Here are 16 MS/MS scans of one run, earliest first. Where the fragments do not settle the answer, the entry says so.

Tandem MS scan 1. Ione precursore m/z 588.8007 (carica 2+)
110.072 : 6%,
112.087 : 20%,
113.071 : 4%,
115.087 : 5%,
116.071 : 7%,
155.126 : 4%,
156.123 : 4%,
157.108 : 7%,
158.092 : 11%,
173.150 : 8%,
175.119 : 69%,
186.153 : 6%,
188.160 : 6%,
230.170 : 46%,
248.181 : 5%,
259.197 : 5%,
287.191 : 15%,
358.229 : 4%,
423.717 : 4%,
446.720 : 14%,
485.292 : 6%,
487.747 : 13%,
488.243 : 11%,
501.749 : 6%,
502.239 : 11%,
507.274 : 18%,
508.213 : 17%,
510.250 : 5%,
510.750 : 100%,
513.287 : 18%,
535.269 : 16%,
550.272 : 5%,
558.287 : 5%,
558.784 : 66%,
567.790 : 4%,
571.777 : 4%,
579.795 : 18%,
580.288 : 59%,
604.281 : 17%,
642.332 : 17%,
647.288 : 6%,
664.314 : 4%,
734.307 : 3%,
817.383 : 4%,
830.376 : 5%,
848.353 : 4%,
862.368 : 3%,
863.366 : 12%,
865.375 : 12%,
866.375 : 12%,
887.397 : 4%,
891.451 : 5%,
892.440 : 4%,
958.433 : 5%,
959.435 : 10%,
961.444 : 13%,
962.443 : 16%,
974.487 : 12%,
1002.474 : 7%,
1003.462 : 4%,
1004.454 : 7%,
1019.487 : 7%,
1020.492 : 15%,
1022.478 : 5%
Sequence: no reliable match

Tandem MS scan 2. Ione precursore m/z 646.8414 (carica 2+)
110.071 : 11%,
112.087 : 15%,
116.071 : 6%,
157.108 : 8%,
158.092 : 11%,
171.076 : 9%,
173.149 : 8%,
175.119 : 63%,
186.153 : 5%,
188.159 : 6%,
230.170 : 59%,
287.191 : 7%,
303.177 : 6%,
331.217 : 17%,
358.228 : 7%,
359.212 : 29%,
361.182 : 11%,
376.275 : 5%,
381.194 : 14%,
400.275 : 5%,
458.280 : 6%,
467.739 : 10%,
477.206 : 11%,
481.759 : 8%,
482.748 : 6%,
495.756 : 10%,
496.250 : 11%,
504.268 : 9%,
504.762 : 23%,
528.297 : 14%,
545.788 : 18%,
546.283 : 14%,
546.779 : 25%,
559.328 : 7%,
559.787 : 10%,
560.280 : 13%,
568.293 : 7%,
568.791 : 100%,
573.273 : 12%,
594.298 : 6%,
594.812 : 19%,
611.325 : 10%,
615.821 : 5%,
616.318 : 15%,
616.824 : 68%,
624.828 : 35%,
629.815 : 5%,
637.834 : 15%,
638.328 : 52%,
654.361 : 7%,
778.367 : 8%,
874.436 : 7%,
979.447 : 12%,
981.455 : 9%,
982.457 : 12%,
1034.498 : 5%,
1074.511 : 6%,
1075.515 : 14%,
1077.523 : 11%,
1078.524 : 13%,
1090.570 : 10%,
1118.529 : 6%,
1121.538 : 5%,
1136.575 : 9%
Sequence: unidentified

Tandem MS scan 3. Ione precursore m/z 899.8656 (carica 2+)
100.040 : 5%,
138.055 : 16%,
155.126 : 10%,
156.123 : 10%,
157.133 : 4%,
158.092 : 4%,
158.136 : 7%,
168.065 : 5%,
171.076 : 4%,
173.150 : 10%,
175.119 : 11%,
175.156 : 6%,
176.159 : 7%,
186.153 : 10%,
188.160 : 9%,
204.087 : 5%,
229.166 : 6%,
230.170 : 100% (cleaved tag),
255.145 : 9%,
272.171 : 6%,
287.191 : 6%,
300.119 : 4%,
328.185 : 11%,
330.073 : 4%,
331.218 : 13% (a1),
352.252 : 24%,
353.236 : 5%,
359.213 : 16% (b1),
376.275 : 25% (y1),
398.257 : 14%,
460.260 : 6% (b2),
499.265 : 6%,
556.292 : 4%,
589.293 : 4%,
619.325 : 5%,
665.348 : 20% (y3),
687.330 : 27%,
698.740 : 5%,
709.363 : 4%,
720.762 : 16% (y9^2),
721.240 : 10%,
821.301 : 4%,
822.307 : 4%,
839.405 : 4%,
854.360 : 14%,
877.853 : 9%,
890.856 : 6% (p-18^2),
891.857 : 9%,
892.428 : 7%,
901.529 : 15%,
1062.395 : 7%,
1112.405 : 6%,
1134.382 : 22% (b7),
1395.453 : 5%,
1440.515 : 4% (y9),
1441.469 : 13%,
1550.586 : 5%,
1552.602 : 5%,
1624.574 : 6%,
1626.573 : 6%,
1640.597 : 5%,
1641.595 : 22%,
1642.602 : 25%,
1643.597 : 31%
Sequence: [TMT6plex]-ETC[Carbamidomethyl]GC[Carbamidomethyl]C[Carbamidomethyl]DC[Carbamidomethyl]EK[TMT6plex], carrying a sodium ion in place of a proton (+21.982 Da) at an undetermined site
Chance of being right: 0.35
Could also be: none found

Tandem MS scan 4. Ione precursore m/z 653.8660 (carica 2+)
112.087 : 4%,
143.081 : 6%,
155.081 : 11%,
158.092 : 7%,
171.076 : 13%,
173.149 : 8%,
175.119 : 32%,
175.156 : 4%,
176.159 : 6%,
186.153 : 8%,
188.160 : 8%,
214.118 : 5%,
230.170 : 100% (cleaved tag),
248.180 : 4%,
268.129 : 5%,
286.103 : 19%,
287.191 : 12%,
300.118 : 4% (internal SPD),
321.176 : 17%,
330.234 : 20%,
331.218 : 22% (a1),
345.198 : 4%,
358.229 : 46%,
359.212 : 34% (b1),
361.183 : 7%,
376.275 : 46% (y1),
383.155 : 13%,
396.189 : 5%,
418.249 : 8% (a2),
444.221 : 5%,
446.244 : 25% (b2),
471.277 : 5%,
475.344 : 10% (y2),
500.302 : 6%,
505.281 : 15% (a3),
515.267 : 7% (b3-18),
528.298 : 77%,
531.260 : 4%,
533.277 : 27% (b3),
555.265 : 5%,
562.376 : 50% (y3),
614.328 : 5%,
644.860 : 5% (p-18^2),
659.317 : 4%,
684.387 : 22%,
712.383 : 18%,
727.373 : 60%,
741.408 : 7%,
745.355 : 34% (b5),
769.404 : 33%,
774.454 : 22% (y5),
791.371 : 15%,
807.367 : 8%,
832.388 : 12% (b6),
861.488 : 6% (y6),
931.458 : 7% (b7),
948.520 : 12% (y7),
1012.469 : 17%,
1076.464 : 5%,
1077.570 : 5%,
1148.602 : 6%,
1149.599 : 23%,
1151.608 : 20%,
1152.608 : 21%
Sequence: [TMT6plex]-Q[Deamidated]SSPDSVK[TMT6plex]
Chance of being right: 0.99
Could also be: none found
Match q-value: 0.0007; Protein match: Collagen alpha-3(VI) chain (COL6A3, P12111); Residues: 1939-1946

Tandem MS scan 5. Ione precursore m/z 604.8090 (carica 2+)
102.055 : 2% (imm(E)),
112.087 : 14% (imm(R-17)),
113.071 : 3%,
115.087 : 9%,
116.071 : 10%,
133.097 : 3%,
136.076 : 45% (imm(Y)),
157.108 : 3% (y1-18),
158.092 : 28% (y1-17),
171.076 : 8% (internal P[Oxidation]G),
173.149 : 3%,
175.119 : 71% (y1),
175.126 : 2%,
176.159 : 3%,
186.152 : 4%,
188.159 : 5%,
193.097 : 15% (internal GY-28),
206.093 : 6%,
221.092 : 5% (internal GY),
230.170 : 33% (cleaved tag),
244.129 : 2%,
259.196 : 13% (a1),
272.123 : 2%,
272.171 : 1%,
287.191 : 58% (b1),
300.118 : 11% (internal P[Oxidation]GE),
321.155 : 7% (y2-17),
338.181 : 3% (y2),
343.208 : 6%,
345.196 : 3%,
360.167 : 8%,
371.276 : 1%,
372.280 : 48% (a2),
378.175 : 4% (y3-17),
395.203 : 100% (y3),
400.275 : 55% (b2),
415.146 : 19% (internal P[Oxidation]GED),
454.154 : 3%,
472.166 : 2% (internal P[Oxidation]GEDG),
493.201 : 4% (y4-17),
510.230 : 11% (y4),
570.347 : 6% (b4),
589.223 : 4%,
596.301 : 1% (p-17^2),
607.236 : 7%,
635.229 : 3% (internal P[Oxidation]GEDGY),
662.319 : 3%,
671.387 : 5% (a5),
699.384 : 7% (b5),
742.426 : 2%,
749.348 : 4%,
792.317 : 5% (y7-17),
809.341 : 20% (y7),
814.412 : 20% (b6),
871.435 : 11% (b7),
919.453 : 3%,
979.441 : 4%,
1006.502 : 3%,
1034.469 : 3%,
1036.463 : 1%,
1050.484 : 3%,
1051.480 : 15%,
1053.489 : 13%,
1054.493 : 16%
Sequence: [TMT6plex]-GIP[Oxidation]GEDGYR
Chance of being right: 0.75
Could also be: none found

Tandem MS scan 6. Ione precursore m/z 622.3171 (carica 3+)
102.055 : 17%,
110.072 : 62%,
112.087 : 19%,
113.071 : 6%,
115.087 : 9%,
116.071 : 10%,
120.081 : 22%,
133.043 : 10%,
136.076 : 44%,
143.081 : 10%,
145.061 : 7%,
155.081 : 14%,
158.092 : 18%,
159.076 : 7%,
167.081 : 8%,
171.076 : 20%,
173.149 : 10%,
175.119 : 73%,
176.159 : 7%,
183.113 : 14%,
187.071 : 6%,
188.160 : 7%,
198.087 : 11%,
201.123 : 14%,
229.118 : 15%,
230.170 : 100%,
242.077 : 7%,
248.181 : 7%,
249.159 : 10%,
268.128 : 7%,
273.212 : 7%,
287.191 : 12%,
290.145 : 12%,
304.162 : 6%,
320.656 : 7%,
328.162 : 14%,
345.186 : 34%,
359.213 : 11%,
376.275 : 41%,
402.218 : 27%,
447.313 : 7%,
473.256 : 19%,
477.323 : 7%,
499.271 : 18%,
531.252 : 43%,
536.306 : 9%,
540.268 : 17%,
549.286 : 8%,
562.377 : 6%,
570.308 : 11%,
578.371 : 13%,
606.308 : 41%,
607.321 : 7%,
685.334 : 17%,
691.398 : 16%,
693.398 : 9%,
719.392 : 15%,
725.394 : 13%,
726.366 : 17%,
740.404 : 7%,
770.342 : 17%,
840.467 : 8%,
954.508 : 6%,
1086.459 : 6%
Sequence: unknown

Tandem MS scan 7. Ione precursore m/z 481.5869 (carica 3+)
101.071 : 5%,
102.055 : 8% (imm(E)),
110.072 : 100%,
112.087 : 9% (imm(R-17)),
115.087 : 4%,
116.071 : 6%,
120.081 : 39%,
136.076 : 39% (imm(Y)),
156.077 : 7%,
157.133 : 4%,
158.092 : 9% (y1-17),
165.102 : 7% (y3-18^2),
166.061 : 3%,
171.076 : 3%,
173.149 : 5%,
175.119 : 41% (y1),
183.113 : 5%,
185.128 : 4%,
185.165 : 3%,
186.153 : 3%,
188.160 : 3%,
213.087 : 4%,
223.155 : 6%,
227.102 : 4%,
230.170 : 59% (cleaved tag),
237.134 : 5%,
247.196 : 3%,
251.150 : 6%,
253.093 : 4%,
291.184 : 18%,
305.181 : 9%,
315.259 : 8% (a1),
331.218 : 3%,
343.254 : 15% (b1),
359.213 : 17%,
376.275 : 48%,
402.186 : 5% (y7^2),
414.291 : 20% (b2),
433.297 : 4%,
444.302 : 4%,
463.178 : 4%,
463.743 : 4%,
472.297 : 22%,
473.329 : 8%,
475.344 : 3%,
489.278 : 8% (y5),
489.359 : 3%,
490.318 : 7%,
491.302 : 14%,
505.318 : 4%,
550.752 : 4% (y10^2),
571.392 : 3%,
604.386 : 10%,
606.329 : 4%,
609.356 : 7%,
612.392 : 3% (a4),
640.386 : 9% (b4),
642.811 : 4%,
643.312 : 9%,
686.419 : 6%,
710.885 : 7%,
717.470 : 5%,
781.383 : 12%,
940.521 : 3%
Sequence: [TMT6plex]-LAPEYEAAATR + a sodium ion in place of a proton (+21.982 Da) (site open)
Chance of being right: 0.90
Could also be: none found
Protein match: Protein disulfide-isomerase A3 (PDIA3, P30101); Residues: 63-73

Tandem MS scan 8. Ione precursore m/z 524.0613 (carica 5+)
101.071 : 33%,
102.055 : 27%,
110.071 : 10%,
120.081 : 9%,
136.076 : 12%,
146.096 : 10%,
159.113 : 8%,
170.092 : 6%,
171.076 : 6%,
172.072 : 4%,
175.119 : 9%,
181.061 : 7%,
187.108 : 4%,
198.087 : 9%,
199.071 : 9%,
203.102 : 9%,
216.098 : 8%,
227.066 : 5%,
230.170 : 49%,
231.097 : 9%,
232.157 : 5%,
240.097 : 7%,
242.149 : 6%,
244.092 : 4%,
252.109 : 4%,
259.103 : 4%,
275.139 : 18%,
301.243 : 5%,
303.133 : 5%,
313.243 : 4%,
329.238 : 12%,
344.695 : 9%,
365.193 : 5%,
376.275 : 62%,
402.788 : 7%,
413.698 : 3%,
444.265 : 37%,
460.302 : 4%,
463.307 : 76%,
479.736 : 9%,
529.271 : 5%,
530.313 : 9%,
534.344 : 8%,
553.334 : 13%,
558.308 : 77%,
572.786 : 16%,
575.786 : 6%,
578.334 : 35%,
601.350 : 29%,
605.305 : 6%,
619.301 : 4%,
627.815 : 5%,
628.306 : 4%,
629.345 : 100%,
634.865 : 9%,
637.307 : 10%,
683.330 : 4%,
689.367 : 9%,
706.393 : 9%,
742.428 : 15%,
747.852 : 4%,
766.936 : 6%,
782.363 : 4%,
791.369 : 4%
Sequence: no peptide assigned

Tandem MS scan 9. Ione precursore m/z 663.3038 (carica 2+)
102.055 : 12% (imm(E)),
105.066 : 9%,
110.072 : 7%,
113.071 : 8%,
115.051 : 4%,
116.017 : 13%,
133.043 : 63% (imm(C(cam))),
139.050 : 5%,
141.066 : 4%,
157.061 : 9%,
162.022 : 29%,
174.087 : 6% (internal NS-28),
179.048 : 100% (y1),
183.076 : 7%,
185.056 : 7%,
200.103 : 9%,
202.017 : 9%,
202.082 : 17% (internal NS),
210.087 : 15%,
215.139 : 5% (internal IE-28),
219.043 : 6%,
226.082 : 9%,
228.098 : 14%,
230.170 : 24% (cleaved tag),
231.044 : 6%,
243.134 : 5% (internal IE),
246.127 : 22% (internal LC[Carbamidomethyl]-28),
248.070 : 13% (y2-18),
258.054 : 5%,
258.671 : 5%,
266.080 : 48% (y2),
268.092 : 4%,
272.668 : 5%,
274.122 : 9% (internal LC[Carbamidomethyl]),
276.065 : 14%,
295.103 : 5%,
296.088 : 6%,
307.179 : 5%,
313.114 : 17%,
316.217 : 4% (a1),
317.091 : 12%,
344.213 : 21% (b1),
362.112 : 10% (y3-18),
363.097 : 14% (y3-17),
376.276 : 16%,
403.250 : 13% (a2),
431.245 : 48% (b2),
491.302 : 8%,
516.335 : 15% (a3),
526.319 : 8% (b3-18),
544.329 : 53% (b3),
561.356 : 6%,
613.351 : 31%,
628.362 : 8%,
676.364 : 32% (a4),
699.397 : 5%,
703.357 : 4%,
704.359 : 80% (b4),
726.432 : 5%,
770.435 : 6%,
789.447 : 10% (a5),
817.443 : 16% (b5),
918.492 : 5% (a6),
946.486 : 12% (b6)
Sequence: [TMT6plex]-NSLC[Carbamidomethyl]IENSC[Carbamidomethyl]
Chance of being right: 0.99
Could also be: none found
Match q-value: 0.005; Protein match: Transforming growth factor-beta-induced protein ig-h3 (TGFBI, Q15582); Residues: 470-478; Specificity: one end was not made by the enzyme

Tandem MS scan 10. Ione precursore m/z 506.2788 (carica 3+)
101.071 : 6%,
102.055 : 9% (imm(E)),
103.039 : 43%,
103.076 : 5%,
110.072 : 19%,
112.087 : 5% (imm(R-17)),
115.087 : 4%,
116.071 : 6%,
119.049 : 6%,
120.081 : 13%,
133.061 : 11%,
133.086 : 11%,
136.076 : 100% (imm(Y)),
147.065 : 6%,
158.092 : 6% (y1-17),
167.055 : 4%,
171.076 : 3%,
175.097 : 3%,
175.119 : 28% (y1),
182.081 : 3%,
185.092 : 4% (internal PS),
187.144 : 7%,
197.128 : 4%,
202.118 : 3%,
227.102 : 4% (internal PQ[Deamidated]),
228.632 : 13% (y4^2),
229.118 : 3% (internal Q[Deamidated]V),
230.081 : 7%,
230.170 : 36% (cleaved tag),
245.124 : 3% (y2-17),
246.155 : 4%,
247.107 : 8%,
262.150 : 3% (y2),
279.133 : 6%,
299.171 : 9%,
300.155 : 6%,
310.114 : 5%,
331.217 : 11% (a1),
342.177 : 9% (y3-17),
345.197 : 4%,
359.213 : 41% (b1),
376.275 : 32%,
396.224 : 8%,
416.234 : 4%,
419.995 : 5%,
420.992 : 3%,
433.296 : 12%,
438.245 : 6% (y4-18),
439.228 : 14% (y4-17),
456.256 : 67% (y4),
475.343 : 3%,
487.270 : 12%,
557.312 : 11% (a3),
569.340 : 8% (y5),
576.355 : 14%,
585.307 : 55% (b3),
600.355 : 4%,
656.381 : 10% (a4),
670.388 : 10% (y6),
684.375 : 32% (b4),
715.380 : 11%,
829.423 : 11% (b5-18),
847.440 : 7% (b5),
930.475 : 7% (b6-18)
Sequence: [TMT6plex]-EPQ[Deamidated]VYTLPPSR
Chance of being right: 0.98
Could also be: none found
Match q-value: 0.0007

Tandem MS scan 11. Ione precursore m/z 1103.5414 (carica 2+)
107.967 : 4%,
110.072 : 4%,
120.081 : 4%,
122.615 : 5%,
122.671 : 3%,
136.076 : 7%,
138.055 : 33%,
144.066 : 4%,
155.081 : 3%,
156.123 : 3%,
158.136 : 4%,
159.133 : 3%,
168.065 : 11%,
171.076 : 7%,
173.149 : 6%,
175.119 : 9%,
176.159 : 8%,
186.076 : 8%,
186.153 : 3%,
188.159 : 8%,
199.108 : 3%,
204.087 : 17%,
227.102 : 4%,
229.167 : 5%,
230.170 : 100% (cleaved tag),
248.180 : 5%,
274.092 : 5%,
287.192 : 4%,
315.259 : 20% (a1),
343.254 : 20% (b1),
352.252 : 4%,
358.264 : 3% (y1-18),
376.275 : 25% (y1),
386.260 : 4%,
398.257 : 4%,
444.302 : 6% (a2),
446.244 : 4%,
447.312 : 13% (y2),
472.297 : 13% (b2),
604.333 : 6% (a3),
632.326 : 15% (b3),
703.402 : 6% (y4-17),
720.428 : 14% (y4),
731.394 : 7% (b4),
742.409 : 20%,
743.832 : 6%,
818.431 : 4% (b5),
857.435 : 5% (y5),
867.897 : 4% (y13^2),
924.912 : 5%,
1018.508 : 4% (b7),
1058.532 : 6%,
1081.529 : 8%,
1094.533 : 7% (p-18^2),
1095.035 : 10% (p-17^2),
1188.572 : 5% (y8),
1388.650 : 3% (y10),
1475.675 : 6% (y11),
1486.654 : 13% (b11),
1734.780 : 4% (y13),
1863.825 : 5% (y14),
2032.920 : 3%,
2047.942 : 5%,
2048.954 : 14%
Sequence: [TMT6plex]-IEC[Carbamidomethyl]VSAETTEDC[Carbamidomethyl]IAK[TMT6plex] with a sodium ion in place of a proton (+21.982 Da) (unlocalised)
Chance of being right: 0.90
Could also be: none found
Protein match: Serotransferrin (TF, P02787); Residues: 385-399

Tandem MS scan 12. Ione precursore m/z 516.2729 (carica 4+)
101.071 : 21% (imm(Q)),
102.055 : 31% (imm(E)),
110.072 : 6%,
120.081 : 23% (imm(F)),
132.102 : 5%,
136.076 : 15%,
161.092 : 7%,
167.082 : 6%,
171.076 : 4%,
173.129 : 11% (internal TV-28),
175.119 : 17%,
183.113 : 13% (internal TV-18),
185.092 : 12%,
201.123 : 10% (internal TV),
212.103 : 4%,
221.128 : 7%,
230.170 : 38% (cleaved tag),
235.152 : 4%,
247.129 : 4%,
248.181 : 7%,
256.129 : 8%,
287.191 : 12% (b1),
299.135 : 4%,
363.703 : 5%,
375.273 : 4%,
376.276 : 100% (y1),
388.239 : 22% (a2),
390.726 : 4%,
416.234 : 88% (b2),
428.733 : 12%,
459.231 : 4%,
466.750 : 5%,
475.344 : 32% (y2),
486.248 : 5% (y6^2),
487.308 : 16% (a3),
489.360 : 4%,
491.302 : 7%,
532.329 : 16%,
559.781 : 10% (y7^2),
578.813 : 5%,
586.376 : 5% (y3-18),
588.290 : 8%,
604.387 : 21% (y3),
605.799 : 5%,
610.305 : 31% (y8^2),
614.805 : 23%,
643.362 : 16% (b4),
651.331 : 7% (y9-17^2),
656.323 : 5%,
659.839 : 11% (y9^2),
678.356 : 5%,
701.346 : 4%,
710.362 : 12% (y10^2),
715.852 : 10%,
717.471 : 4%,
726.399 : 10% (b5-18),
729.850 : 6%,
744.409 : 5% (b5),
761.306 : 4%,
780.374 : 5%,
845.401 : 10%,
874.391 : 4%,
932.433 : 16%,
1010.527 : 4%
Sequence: [TMT6plex]-GEVQTVTFDTEEVK[TMT6plex] + a sodium ion in place of a proton (+21.982 Da) (site open)
Chance of being right: 0.90
Could also be: none found
Protein match: Collagen alpha-1(XII) chain (COL12A1, Q99715); Residues: 2628-2641

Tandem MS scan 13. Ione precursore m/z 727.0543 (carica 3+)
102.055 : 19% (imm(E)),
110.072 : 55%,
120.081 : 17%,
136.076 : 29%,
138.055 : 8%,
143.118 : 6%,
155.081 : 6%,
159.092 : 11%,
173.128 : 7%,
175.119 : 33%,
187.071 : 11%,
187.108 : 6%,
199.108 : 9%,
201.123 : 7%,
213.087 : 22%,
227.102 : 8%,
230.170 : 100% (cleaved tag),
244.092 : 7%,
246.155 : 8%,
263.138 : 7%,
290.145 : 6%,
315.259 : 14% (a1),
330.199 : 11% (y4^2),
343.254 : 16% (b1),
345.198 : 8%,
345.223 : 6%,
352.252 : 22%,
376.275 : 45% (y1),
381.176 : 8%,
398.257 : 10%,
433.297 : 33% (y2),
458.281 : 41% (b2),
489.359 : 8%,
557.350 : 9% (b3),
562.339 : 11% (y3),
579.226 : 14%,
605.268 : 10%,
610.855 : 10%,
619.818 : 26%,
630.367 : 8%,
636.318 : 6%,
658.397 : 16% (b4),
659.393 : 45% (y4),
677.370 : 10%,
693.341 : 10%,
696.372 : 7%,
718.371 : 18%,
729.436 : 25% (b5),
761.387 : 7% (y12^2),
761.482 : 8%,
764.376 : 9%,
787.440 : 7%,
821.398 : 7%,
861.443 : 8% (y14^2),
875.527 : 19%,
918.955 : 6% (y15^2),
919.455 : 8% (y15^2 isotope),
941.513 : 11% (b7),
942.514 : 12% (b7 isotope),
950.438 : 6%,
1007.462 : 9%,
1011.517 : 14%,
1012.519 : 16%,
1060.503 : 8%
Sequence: [TMT6plex]-IDVTAPDVSIEEPEGK[TMT6plex] + a sodium ion in place of a proton (+21.982 Da) (site open)
Chance of being right: 0.90
Could also be: none found
Protein match: Neuroblast differentiation-associated protein AHNAK (AHNAK, Q09666); Residues: 785-800

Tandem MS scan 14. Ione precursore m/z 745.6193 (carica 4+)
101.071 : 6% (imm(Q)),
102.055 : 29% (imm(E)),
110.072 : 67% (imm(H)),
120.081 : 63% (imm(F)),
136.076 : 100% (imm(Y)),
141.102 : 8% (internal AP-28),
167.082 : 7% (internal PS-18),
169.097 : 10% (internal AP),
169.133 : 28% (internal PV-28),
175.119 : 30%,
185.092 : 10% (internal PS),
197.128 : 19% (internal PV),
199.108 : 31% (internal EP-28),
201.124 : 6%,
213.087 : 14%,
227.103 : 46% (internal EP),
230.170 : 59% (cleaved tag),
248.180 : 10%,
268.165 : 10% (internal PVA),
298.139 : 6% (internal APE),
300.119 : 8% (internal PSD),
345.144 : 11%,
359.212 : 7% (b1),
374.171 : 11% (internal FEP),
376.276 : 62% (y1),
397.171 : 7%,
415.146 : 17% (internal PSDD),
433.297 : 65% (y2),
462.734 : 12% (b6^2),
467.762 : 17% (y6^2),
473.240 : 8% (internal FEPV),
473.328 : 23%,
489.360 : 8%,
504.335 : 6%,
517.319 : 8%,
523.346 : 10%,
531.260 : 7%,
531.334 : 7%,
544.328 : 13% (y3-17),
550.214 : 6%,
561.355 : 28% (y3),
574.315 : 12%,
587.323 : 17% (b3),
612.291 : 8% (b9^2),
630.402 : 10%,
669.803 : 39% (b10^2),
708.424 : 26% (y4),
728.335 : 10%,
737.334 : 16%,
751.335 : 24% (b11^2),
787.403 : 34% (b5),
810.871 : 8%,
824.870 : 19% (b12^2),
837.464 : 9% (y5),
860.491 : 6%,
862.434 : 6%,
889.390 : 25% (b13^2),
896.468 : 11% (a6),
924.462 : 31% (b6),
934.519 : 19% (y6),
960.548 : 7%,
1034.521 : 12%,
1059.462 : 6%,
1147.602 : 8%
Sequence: [TMT6plex]-EIDAEHPSDDYFEPVAPEFQGK[TMT6plex] selected as M+1
Chance of being right: 0.99
Could also be: none found
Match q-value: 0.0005; Protein match: ATP-binding cassette sub-family A member 6 (ABCA6, Q8N139); Residues: 454-475

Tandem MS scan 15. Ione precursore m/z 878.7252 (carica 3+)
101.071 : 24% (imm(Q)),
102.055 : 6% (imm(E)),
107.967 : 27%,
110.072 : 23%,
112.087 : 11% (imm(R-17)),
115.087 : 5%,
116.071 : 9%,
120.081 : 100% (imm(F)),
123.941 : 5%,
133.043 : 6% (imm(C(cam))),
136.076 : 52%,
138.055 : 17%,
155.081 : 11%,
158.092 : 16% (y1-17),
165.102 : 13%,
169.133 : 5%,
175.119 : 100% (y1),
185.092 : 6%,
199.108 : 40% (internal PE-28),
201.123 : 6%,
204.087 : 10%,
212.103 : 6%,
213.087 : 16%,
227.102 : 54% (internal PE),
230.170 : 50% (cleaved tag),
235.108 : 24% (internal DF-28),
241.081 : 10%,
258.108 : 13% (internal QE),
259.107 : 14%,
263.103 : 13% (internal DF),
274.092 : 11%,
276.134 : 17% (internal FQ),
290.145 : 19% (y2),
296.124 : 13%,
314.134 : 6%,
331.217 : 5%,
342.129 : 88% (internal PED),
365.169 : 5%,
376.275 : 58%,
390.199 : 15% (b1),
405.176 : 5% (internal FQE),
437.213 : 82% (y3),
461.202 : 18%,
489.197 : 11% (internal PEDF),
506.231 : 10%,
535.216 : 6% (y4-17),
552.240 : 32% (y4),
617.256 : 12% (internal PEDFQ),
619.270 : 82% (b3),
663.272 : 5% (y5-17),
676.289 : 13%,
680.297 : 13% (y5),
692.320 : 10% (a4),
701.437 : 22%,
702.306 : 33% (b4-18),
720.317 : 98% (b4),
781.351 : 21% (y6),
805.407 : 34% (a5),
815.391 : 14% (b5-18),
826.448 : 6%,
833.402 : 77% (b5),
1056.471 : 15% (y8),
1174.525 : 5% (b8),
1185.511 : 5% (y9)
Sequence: [TMT6plex]-C[Carbamidomethyl]NDTIPEDFQEFQTQN[Deamidated]FDR
Chance of being right: 0.99
Could also be: none found
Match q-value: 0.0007; Protein match: Thrombospondin-4 (THBS4, P35443); Residues: 940-958

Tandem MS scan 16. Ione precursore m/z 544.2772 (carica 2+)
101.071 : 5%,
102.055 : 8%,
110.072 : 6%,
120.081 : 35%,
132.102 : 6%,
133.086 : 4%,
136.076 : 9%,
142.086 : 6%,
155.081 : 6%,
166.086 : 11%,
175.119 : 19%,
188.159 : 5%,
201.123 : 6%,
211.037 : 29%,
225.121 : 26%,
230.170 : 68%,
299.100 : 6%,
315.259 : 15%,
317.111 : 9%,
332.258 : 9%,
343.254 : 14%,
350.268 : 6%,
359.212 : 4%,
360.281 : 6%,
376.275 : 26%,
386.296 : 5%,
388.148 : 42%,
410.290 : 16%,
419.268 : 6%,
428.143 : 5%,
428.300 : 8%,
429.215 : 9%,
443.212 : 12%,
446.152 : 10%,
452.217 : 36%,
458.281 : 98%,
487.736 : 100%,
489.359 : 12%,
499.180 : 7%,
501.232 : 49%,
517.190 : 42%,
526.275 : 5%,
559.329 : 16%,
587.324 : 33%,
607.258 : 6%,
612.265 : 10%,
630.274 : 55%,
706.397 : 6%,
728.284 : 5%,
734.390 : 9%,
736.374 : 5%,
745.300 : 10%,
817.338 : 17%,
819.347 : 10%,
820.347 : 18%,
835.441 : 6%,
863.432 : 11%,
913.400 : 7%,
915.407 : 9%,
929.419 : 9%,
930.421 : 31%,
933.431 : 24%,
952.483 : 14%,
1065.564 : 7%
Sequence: no confident match

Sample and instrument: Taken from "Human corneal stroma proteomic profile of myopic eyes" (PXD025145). Sample from Homo sapiens. Recorded for this sample: run type: fraction series; material: corneal stroma tissue (surgical lenticule); clinical group: myopia; tmt channels: low myopia (3 pools) and high myopia (3 pools); fraction: fraction 2. Digestion of the proteins employed trypsin. Instrument = Q Exactive; fragmentation = HCD.